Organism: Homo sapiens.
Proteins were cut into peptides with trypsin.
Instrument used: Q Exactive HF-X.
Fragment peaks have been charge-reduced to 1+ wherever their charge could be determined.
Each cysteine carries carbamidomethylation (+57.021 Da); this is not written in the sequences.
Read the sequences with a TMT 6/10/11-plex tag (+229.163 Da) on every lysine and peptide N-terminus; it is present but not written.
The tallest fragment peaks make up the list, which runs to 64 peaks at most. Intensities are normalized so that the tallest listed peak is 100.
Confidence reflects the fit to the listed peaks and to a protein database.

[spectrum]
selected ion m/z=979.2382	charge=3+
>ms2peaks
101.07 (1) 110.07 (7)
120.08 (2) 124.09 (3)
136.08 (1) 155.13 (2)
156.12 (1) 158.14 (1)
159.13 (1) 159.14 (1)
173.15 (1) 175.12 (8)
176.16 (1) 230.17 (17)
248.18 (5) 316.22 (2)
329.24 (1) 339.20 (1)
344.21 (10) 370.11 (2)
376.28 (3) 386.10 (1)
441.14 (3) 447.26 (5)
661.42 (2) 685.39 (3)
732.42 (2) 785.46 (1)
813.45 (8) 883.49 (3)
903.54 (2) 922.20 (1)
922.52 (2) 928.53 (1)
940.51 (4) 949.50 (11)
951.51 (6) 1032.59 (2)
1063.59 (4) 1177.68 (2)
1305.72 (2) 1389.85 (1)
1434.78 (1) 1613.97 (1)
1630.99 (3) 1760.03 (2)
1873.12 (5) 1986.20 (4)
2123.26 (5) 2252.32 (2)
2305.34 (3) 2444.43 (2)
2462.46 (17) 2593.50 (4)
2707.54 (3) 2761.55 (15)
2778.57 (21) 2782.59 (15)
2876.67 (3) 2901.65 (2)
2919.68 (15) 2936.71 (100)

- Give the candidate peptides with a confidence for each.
  NMPLQHLLEQIKELEKER
Certainty: 99%

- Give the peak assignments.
  imm(Q) 101.07 | imm(H) 110.07 | y1+ 175.12 | tag ion 230.17 | a1+ 316.22 | int. PLQ 339.20 | b1+ 344.21 | a2+ 447.26 | y3+ 661.42 | b4+ 685.39 | a5+ 785.46 | b5+ 813.45 | y5+ 903.54 | y6+ 1032.59 | b7+ 1063.59 | b9+ 1305.72 | y7+ 1389.85 | y9-NH3+ 1613.97 | y9+ 1630.99 | y10+ 1760.03 | y11+ 1873.12 | y12+ 1986.20 | y13+ 2123.26 | y16-NH3+ 2444.43